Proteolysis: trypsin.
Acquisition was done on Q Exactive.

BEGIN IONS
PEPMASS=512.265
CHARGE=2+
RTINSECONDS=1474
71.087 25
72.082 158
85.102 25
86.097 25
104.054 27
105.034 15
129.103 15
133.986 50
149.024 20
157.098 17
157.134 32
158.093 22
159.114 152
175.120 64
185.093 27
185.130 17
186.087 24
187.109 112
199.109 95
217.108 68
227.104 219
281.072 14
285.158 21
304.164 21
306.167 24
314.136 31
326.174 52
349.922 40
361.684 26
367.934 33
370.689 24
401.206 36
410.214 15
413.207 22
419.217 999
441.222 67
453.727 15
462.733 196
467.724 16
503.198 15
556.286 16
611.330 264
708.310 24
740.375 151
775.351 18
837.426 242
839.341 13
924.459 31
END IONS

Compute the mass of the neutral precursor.
Applying (m/z − 1.00728) × 2 yields 1022.515 Da.

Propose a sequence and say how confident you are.
VSPEVAHER
Probability correct: 99%
Runners-up: nothing close

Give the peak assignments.
72.082 Imm-V; 157.098 int SP-CO; 158.093 y(1)-NH3; 159.114 a(2); 175.120 y(1); 185.093 int SP; 187.109 b(2); 199.109 int PE-CO; 227.104 int PE; 304.164 y(2); 306.167 y(5)++; 314.136 int SPE; 326.174 int PEV; 361.684 y(6)-H2O++; 370.689 y(6)++; 410.214 y(7)-H2O++; 413.207 b(4); 419.217 y(7)++; 441.222 y(3); 453.727 y(8)-H2O++; 462.733 y(8)++; 611.330 y(5); 740.375 y(6); 837.426 y(7); 924.459 y(8)